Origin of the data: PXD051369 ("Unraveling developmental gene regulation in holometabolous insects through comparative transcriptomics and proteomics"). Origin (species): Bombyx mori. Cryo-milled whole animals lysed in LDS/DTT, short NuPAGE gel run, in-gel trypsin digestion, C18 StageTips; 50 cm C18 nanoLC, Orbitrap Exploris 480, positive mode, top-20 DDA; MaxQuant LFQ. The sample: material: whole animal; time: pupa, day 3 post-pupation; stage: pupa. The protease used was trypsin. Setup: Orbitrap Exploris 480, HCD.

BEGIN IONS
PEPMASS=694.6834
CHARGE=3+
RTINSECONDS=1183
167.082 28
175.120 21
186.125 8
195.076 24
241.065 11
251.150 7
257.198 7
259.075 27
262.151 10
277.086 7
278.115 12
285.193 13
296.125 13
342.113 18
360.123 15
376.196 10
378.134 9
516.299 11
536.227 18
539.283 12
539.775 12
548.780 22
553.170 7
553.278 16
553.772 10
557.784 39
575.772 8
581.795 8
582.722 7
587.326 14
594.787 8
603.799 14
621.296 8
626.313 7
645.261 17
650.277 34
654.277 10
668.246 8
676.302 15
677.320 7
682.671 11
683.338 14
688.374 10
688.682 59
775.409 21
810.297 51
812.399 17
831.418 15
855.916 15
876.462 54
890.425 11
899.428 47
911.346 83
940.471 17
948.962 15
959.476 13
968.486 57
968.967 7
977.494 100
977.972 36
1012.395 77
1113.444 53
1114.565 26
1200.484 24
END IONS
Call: KGVSSATEAHHTTSTAAAAQR, 99%
Modified residues: none | Formula: C84H140N30O32 | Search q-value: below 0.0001 | Observed mass: 2081.028 Da | Residues the ladder does not order: K1-G2, A6-A9
Explained peaks: y1 at 175.120, y5 at 516.299, y6 at 587.326, y7 at 688.374, y8 at 775.409, y9 at 876.462, y10 at 977.494, y11 at 1114.565, y11^2 at 557.784, y12^2 at 626.313, y16^2 at 812.399, y17^2 at 855.916, y18^2 at 899.428, y19^2 at 948.962, b2 at 186.125, b3 at 285.193, b9 at 831.418, b10 at 968.486, b11^2 at 553.278, b12^2 at 603.799, b19^2 at 890.425, y10-H2O at 959.476, y11-H2O^2 at 548.780, y20-NH3^2 at 968.967, b12-H2O^2 at 594.787, a3 at 257.198, precursor-H2O^3 at 688.682